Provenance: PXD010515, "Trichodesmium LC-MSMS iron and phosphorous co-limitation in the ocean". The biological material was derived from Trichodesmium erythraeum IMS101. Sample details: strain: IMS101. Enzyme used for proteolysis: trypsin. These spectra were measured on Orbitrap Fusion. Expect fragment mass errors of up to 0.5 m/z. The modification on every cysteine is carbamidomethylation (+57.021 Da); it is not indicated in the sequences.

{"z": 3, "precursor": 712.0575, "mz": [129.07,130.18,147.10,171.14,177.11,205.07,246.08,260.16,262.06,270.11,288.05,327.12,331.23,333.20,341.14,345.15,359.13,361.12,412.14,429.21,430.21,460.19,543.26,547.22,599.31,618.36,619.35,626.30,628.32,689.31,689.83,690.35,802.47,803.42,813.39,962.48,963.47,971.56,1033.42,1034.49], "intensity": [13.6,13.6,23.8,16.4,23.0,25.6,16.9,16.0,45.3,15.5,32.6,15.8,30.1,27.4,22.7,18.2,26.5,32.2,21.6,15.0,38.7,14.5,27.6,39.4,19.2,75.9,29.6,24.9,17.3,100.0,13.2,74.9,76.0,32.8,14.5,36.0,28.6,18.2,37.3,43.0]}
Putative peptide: GFGVLGIVSGTLACLAASEAIK
Posterior probability: 0.99
Molecular formula: C95H160N24O29S
Monoisotopic mass: 2133.1504 Da
Precursor error: +0.1 ppm
Share of listed intensity explained: 59%
Backbone bonds with an ion: 13 of 21
Neutral mass: 2133.151 Da
Order taken from the database: G1-F2, L5-L12
Annotation:
y1-H2O 129.07
y1 147.10
a2 177.11
b2 205.07
y2 260.16
b3 262.06
y3 331.23
a4 333.20
y7++ 345.15
b4 361.12
y4 460.19
y5 547.22
y6 618.36
y6 isotope 619.35
b7-H2O 626.30
y7 689.31
y8 802.47
y8 isotope 803.42
y9 962.48
y10 1033.42